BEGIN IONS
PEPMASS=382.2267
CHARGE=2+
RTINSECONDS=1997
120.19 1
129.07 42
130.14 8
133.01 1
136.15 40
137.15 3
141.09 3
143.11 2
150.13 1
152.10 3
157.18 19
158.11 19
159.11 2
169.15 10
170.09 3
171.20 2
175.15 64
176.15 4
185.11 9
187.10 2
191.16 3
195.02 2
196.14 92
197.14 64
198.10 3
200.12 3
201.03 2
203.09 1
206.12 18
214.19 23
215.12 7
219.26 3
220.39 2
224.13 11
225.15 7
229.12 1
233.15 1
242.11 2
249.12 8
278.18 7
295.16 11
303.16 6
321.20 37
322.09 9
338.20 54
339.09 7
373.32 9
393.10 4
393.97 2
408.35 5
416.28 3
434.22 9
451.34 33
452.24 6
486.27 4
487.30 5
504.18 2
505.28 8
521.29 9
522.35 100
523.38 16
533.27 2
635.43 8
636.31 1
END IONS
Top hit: AGIAYIR (more likely than not); AAVIAYR (less likely)
The fragments do not clearly separate these candidates.
Assigned peaks for the first candidate: {"b2": 129.07, "imm(Y)": 136.15, "y1-H2O": 157.18, "y1": 175.15, "a3": 214.19, "b3-H2O": 224.13, "b4-H2O": 295.16, "p-H2O^2": 373.32, "y3-NH3": 434.22, "y3": 451.34, "y3 13C": 452.24, "y4-NH3": 505.28, "y4": 522.35, "y4 13C": 523.38, "y5": 635.43, "y5 13C": 636.31}

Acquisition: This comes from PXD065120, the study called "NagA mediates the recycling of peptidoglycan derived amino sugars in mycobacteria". The sample material stems from Mycolicibacterium smegmatis. Conditions of this sample: material: whole cells; medium: Middlebrook 7H9; time: mid-exponential phase (OD600 0.8); genotype: wild type. The enzyme used for digestion was trypsin. The instrument in this experiment was Orbitrap Fusion. Fragment masses are of low resolution, good to about 0.5 m/z.